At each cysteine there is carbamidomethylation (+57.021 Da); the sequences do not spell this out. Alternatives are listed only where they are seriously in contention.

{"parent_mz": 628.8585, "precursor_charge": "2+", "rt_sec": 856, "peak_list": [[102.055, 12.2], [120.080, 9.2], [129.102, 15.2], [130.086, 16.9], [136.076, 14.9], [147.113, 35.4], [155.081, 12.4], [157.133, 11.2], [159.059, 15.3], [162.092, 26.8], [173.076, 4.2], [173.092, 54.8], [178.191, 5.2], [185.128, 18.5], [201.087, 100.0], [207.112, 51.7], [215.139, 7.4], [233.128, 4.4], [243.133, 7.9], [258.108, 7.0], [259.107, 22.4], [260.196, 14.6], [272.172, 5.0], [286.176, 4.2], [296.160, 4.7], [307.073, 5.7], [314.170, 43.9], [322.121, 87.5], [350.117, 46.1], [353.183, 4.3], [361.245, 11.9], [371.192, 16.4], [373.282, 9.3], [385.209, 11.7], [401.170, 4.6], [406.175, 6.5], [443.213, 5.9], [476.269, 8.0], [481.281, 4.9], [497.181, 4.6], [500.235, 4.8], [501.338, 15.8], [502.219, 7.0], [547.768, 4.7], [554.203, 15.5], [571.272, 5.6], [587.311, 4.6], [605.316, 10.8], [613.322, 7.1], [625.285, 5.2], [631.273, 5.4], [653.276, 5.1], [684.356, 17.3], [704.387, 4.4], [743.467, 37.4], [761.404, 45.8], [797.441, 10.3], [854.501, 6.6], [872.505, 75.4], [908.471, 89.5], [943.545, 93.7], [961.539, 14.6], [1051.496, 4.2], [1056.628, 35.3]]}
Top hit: AELAELEQLIK
Conf.: 0.99
Molecular formula: C56H97N13O19; Monoisotopic mass: 1255.7024 Da; Precursor mass error: +0.1 ppm; Intensity explained: 52%; Cleavages seen: 8 of 10; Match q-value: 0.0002
Peak labels: 102.055 (immonium E), 129.102 (y1-H2O), 130.086 (y1-NH3), 147.113 (y1), 157.133 (int LA-CO), 173.092 (a2), 185.128 (int LA), 201.087 (b2), 215.139 (int EL-CO), 243.133 (int EL), 258.108 (int EQ), 260.196 (y2), 286.176 (a3), 296.160 (b3-H2O), 314.170 (b3), 353.183 (int LEQ-H2O), 371.192 (int LEQ), 373.282 (y3), 385.209 (b4), 443.213 (int ELAE), 500.235 (int ELEQ), 501.338 (y4), 743.467 (y6), 854.501 (y7-H2O), 872.505 (y7), 943.545 (y8), 1056.628 (y9)

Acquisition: For digestion, trypsin was used. Spectra from Orbitrap Fusion Lumos.